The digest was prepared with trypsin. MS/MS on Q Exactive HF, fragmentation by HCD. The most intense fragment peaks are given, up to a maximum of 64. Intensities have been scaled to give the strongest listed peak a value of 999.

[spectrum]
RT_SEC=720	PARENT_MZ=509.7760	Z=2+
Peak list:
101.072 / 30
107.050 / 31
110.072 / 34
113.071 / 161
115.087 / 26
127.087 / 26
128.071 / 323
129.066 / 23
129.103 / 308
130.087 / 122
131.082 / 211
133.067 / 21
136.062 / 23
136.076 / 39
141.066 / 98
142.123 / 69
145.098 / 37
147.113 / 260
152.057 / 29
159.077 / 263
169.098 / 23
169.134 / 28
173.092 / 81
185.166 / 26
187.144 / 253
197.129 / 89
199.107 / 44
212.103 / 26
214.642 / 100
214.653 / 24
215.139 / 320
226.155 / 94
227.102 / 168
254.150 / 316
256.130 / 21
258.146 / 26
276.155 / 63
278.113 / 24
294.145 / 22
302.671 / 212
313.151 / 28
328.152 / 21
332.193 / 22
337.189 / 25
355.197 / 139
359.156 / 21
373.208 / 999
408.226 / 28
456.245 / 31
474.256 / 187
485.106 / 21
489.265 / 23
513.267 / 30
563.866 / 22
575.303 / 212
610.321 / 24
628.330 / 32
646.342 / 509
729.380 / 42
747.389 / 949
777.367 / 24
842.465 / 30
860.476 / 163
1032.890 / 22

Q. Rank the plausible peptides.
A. GTITATTPEK
Certainty: very strong, 99%

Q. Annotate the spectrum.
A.
| m/z | ion |
|---|---|
| 129.103 | y1-H2O |
| 130.087 | y1-NH3 |
| 131.082 | a2 |
| 141.066 | b2-H2O |
| 145.098 | int. TA-CO |
| 147.113 | y1 |
| 159.077 | b2 |
| 173.092 | int. TA |
| 187.144 | int. TI-CO |
| 197.129 | int. TI-H2O |
| 199.107 | int. TP |
| 215.139 | int. TI |
| 227.102 | int. PE |
| 254.150 | b3-H2O |
| 258.146 | y2-H2O |
| 276.155 | y2 |
| 328.152 | int. TPE |
| 355.197 | b4-H2O |
| 373.208 | b4 |
| 456.245 | y4-H2O |
| 474.256 | y4 |
| 575.303 | y5 |
| 628.330 | b7-H2O |
| 646.342 | b7 |
| 729.380 | y7-H2O |
| 747.389 | y7 |
| 842.465 | y8-H2O |
| 860.476 | y8 |

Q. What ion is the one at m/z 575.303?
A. m/z 575.303: y5, the last 5 residues (TTPEK), charge 1+.

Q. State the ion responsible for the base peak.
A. m/z 373.208, ion b4, the first 4 residues (GTIT), charge 1+.

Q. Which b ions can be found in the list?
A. b2, b4 and b7.